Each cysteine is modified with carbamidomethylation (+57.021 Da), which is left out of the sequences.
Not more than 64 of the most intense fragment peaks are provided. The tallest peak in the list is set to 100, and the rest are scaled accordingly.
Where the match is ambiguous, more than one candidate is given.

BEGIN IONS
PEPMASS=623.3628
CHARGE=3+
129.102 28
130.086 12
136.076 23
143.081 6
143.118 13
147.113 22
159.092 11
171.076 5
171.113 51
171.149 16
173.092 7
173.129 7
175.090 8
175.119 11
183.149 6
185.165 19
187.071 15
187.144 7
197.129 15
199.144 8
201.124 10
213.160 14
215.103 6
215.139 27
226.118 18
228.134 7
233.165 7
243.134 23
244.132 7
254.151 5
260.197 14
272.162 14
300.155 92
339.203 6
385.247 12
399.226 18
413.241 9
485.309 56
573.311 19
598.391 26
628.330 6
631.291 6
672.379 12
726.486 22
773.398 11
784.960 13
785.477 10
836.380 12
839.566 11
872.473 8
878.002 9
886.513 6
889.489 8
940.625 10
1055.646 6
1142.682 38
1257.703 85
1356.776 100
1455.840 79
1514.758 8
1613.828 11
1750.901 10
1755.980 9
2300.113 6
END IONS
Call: LGEIVVDSDTLKLPQLK (0.99)
Modified residues: none
Mass error: -0.0 ppm
Bond coverage: 15 of 16
Protein's organism: Nematostella vectensis
Fragment assignments: y(1) at 147.113, y(2) at 260.197, y(4) at 485.309, y(5) at 598.391, y(6) at 726.486, y(7) at 839.566, y(8) at 940.625, y(9) at 1055.646, y(10) at 1142.682, y(11) at 1257.703, y(12) at 1356.776, y(13) at 1455.840, y(14)^2 at 784.960, y(16)^2 at 878.002, b(2) at 171.113, b(3) at 300.155, b(4) at 413.241, y(1)-H2O at 129.102, y(1)-NH3 at 130.086, a(2) at 143.118, a(3) at 272.162, a(4) at 385.247, int(VV-CO) at 171.149, int(IV-CO) at 185.165, int(GE) at 187.071, int(TL-CO) at 187.144, int(TL-H2O) at 197.129, int(VV) at 199.144, int(IV) at 213.160, int(VD) at 215.103, int(TL) at 215.139, int(PQ) at 226.118, int(EI) at 243.134, int(LPQ) at 339.203, int(GEIV) at 399.226

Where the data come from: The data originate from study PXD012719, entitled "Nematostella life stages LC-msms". The origin of the sample is Nematostella vectensis. The sample was digested using trypsin. The measurements were made on Q Exactive. Multiply charged fragments may be listed at their singly charged m/z, since the data were charge-deconvoluted.